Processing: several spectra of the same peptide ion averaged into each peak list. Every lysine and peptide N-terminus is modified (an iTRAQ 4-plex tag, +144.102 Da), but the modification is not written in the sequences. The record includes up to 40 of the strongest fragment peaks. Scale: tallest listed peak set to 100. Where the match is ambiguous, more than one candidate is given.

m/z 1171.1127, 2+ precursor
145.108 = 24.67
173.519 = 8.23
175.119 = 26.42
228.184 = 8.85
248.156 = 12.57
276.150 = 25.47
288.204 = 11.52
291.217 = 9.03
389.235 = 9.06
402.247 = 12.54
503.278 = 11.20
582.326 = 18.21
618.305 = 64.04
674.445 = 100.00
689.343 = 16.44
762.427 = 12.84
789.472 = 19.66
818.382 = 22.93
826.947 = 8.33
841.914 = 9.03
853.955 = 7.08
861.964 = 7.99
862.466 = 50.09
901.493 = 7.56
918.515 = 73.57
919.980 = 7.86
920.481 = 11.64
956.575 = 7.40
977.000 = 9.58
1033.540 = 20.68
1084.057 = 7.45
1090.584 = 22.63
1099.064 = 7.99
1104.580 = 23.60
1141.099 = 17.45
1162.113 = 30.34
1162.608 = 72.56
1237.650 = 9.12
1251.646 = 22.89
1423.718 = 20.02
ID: MINDAEKFADEDKNLR
Estimated confidence: 99%
Elemental formula: C92[13C]9H165N26[15N]3O32S | Bond coverage: 15 of 15
Interpreted peaks: 145.108 tag ion; 175.119 y1; 248.156 a1; 276.150 b1; 288.204 y2; 389.235 b2; 402.247 y3; 503.278 b3; 618.305 b4; 674.445 y4; 689.343 b5; 762.427 y10++; 789.472 y5; 818.382 b6; 826.947 y11++; 853.955 y12-NH3++; 862.466 y12++; 901.493 y6-NH3; 918.515 y6; 919.980 y13++; 920.481 y13++ isotope; 977.000 y14++; 1033.540 y7; 1084.057 b15++; 1090.584 b7; 1104.580 y8; 1162.113 parent-H2O++; 1162.608 parent-NH3++; 1237.650 b8; 1251.646 y9; 1423.718 b10

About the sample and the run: The biological material was derived from Plasmodium falciparum. Fragmentation was done with HCD.